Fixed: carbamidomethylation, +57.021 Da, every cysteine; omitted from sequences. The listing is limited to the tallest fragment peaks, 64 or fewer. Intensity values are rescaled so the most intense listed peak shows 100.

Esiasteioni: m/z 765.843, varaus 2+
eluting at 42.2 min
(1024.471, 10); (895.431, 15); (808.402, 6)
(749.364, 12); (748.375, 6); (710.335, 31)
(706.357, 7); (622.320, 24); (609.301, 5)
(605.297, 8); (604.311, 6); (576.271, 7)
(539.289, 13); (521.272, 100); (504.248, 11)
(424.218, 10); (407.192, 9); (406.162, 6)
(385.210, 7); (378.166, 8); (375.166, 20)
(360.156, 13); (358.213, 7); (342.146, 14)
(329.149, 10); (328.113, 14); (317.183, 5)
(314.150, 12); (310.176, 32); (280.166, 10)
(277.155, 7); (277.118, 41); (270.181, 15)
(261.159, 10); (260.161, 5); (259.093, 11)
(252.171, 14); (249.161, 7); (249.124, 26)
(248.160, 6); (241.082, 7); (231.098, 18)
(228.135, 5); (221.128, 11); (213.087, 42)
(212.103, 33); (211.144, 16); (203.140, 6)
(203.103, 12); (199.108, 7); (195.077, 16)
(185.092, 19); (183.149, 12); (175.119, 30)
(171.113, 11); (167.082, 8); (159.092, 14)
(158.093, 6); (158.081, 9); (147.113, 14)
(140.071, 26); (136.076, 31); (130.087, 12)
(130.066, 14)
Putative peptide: ETFEESWTPNYK
Conf.: high
Modified residues: none; Molecular formula: C70H95N15O24; Calculated mass: 1529.6674 Da; Source protein: Collagen triple helix repeat containing 1 (CTHRC1, F7E4N9); Protein positions: 97-108; Species: Equus caballus; Observed mass: 1529.671 Da
Identified fragments: [(130.087, "y1-NH3"), (136.076, "imm. Y"), (147.113, "y1"), (159.092, "imm. W"), (171.113, "internal TP-CO"), (199.108, "internal TP"), (203.103, "a2"), (212.103, "internal PN"), (213.087, "b2-H2O"), (221.128, "internal TF-CO"), (231.098, "b2"), (241.082, "internal EE-H2O"), (249.124, "internal TF"), (259.093, "internal EE"), (277.118, "internal FE"), (310.176, "y2"), (360.156, "b3-H2O"), (375.166, "internal SWT"), (378.166, "b3"), (406.162, "internal FEE"), (407.192, "y3-NH3"), (424.218, "y3"), (504.248, "y4-NH3"), (521.272, "y4"), (604.311, "y5-H2O"), (605.297, "y5-NH3"), (622.320, "y5"), (808.402, "y6"), (895.431, "y7"), (1024.471, "y8")]

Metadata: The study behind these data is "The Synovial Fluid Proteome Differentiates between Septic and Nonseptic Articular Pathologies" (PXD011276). The sample originates from Equus caballus. Sample conditions: material: synovial fluid; health: osteoarthritis; extract: ProteoMiner low-abundance protein enrichment, on-bead tryptic digest. Digested with trypsin. Note that the instrument was Q Exactive.